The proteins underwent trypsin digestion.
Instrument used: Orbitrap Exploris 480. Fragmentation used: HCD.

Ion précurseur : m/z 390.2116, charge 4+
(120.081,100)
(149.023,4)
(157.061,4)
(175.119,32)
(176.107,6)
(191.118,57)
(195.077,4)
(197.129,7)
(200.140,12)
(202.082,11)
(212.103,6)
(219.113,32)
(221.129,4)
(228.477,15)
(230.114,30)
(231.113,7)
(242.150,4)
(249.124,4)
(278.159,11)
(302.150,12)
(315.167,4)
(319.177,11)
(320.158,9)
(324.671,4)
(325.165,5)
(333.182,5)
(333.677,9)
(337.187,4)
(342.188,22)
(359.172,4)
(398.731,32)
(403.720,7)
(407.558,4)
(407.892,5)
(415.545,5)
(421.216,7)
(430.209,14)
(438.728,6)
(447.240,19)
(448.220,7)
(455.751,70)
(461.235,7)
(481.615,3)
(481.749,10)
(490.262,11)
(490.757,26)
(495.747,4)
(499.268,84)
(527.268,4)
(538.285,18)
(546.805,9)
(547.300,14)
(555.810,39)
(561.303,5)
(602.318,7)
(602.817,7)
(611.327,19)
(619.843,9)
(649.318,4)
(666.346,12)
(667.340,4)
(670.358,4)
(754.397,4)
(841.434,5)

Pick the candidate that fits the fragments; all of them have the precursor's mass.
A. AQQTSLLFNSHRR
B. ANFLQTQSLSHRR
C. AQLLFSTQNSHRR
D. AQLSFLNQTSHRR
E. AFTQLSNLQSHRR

Option E, AFTQLSNLQSHRR.

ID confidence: 0.99
Fragment assignments: 175.119 = y1, 278.159 = y4²⁺, 342.188 = y5²⁺, 398.731 = y6²⁺, 455.751 = y7²⁺, 499.268 = y8²⁺, 333.182 = y8³⁺, 555.810 = y9²⁺, 619.843 = y10²⁺, 670.358 = y11²⁺, 447.240 = y11³⁺, 219.113 = b2, 320.158 = b3, 448.220 = b4, 561.303 = b5, 538.285 = y4-NH3, 666.346 = y5-NH3, 333.677 = y5-NH3²⁺, 490.262 = y8-H2O²⁺, 490.757 = y8-NH3²⁺, 546.805 = y9-H2O²⁺, 547.300 = y9-NH3²⁺, 611.327 = y10-NH3²⁺, 302.150 = b3-H2O, 430.209 = b4-H2O, 191.118 = a2, 202.082 = SN internal, 212.103 = TQ-H2O internal, 221.129 = FT-CO internal, 230.114 = TQ internal, 231.113 = FT-H2O internal, 242.150 = QL internal, 249.124 = FT internal, 315.167 = LSN internal, 120.081 = imm(F)